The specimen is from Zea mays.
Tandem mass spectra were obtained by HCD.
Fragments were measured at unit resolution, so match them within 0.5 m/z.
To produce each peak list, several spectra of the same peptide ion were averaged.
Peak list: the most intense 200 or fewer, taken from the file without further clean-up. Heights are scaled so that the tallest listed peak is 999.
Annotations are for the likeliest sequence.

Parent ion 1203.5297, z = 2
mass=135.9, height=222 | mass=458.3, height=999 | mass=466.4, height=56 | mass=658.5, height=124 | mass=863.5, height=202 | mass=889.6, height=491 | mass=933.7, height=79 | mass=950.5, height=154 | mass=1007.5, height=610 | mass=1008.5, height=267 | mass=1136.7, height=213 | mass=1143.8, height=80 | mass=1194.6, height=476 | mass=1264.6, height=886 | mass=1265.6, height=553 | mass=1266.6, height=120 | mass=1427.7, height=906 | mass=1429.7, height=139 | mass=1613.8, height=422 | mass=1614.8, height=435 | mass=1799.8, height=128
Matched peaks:
- y4, 458.3
- y7, 863.5
- y8, 950.5
- y9, 1007.5
- y10, 1136.7
- y12, 1264.6
- y13, 1427.7
- y14, 1613.8
- y16, 1799.8
- y8-17, 933.7
- prec-18^2, 1194.6
- y9 M+1, 1008.5
- y12 M+1, 1265.6
- y14 M+1, 1614.8
Possible identities:
#1 VLGYSSN[+0.9840]AWYAGEGSFEEPEGR (fairly confident)
Elemental formula: C107H148N26O38
Calculated monoisotopic mass: 2405.0448 Da
Intensity explained: 84%
Order not shown by the fragments: V1-S6, N7-A8, A11-G12, F16-E18, P19-R22